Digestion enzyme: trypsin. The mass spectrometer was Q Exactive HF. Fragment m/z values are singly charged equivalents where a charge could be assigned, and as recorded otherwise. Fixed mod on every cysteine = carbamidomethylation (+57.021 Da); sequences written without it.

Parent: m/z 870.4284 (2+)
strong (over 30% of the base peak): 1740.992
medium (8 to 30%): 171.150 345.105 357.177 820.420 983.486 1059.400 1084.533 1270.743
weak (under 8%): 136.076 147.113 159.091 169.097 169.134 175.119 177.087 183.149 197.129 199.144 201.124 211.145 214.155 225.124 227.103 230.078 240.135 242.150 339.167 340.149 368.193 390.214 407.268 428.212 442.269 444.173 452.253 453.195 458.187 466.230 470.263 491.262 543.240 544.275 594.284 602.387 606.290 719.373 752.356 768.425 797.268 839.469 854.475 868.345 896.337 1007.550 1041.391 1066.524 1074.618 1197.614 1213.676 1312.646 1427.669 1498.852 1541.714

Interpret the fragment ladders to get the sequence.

Given a precursor m/z of 870.4284 and a charge of 2+, the neutral mass equals 1738.842 Da.

The y ions, taken from the C-terminus, build up from water plus a proton (19.018):
y1 147.113: +128.095 = K
y3 390.214: +243.101 = possibly D + Q, or E + N, or G + W (order not shown)
y4 491.262: +101.048 = T
y5 606.290: +115.028 = D
y6 719.373: +113.083 = L/I
y7 820.420: +101.047 = T
y8 983.486: +163.066 = Y
y9 1084.533: +101.047 = T
y10 1197.614: +113.081 = L/I
y11 1312.646: +115.032 = D
y12 1427.669: +115.023 = D
y13 1541.714: +114.045 = N
Difference between MH+ and the last y ion: 198.14 = perhaps V + V

b-ion ladder, read starting at the N-terminus, from a single proton (1.007):
b2 199.144: +198.137 = perhaps V + V
b4 428.212: +229.068 = possibly D + N (order not shown)
b5 543.240: +115.028 = D

The steps fix [198.137]NDDLTYTLDT[243.101]K, where a mass stands for residues that they leave open. Each L may be isoleucine.

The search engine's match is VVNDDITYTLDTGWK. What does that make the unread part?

VV accounts for the 198.137 gap (calc. 198.137).
GW accounts for the 243.101 gap (calc. 243.101).
Peptide mass: 1738.841 Da (calculated).

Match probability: 0.99
Marked peaks: 136.08 [Y immonium], 147.11 [y1], 159.09 [W immonium], 171.15 [a2], 199.14 [b2], 345.11 [NDD internal], 390.21 [y3], 428.21 [b4], 444.17 [VNDD internal], 458.19 [NDDI internal], 491.26 [y4], 543.24 [b5], 606.29 [y5], 719.37 [y6], 820.42 [y7], 983.49 [y8], 1066.52 [y9-H2O], 1084.53 [y9], 1197.61 [y10], 1312.65 [y11], 1427.67 [y12], 1541.71 [y13]